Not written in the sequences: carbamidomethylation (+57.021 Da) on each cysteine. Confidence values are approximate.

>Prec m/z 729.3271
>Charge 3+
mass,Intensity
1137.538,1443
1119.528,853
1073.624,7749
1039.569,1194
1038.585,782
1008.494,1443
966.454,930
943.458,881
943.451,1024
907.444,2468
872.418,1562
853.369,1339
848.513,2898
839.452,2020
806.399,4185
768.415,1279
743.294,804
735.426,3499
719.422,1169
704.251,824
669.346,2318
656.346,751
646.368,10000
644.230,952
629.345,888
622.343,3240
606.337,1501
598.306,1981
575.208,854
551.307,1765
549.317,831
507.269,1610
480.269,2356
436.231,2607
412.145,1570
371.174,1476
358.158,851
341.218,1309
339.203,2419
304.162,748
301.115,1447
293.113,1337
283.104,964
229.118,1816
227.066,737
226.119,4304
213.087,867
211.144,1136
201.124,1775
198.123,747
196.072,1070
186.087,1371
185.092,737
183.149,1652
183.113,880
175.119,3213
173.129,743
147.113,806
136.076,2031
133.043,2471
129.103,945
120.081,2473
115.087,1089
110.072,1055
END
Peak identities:
mz,ion
175.119,y1
436.231,y3
549.317,y4
646.368,y5
806.399,y6
907.444,y7
1008.494,y8
1137.538,y9
629.345,y5-NH3
1119.528,y9-H2O
227.066,b2-H2O
412.145,b4-H2O
575.208,b5-H2O
704.251,b6-H2O
301.115,internal DGQ
358.158,internal EVE
371.174,internal CPL
120.081,imm(F)
133.043,imm(C(cam))
136.076,imm(Y)
Candidates, best first:
1. EDGQYEVEVETTCPLFNR (confidence 90%)
PTMs: only the fixed ones
Calculated mass: 2184.9634 Da
Share of listed intensity explained: 37%
Cleavages seen: 8 of 17
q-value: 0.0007
Order not fixed by the main ion series: E1-V9, F16-N17

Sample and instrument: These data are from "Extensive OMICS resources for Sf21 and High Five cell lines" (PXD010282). Species in the dataset: Spodoptera frugiperda and Trichoplusia ni. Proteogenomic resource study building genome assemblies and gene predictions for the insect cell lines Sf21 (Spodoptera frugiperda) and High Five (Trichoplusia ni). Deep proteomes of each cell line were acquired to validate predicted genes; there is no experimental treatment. Sample conditions: strain: Sf21; material: cells; extract: tryptic peptides, high pH reversed-phase prefractionated; method: MaxQuant Andromeda peak list, HCD FTMS. Digested with trypsin. Processing: isotope clusters collapsed and converted to charge 1; other peaks left as measured.